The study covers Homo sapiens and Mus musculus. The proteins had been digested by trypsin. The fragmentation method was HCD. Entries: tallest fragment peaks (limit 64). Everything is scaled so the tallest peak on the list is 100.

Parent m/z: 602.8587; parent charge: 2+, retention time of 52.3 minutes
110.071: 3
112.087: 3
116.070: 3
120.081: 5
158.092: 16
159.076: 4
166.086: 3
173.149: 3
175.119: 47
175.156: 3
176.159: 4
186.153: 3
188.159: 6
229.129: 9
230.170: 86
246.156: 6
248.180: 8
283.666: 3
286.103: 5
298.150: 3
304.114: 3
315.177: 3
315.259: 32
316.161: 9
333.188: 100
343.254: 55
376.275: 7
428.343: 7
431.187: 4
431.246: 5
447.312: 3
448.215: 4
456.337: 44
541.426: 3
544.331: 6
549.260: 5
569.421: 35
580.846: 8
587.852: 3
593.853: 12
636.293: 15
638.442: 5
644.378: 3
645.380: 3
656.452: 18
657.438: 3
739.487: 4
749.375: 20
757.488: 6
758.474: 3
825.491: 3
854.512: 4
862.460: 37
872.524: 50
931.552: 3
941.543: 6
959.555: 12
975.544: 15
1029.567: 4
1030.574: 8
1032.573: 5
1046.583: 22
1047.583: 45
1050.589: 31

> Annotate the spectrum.
  112.087 Imm-R-NH3
  158.092 y1-NH3
  159.076 int. SA
  175.119 y1
  229.129 y2-NH3
  230.170 whole tag
  246.156 y2
  286.103 int. STD-H2O
  304.114 int. STD
  315.177 y3-H2O
  315.259 a1
  316.161 y3-NH3
  333.188 y3
  343.254 b1
  428.343 a2
  431.187 y4-NH3
  448.215 y4
  456.337 b2
  541.426 a3
  549.260 y5
  569.421 b3
  593.853 parent-H2O^2
  636.293 y6
  638.442 b4-H2O
  656.452 b4
  739.487 b5-H2O
  749.375 y7
  854.512 b6-H2O
  862.460 y8
  872.524 b6
  941.543 b7-H2O
  959.555 b7

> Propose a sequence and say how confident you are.
[TMT6plex]-LLLSTDSAR
Confidence in the match: 0.99

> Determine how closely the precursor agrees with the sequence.
From the calculated m/z, 602.8586, an error of +0.2 ppm follows.

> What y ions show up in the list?
y1, y2, y3, y4, y5, y6, y7 and y8.